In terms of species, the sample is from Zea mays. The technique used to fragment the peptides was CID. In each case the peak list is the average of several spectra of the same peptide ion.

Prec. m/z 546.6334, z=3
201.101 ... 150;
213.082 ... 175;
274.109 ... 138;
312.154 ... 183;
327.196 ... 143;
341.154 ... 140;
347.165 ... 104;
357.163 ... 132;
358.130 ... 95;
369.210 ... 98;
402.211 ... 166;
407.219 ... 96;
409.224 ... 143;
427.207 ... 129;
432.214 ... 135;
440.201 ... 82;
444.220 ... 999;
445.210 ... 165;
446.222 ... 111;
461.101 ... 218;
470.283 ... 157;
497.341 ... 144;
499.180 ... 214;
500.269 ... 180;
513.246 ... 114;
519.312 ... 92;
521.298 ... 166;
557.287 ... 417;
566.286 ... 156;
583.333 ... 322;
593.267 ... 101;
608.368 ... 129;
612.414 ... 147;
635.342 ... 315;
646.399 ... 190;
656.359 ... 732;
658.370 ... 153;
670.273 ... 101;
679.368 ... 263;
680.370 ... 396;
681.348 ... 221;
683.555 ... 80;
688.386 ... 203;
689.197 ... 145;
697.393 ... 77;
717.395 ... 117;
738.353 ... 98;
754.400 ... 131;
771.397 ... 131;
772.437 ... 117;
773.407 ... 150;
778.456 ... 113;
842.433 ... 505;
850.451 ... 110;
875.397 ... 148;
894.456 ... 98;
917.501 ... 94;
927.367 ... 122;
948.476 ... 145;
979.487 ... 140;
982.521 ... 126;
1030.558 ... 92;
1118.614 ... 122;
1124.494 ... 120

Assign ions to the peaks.
327.196 (int NLV) | 347.165 (y3) | 444.220 (y4) | 557.287 (y5) | 566.286 (b5-H2O) | 656.359 (y6) | 679.368 (b6-H2O) | 680.370 (b6-NH3) | 697.393 (b6) | 771.397 (y7) | 778.456 (b7-H2O) | 842.433 (y8) | 850.451 (b8-NH3) | 982.521 (b9)

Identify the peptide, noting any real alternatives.
ENLLNLVADVLPDGR
Estimated confidence: 99%

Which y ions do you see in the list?
y3, y4, y5, y6, y7 and y8.

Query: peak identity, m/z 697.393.
The ion b6 accounts for m/z 697.393: the first 6 residues (ENLLNL), charge 1+.

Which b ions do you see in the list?
b6 and b9.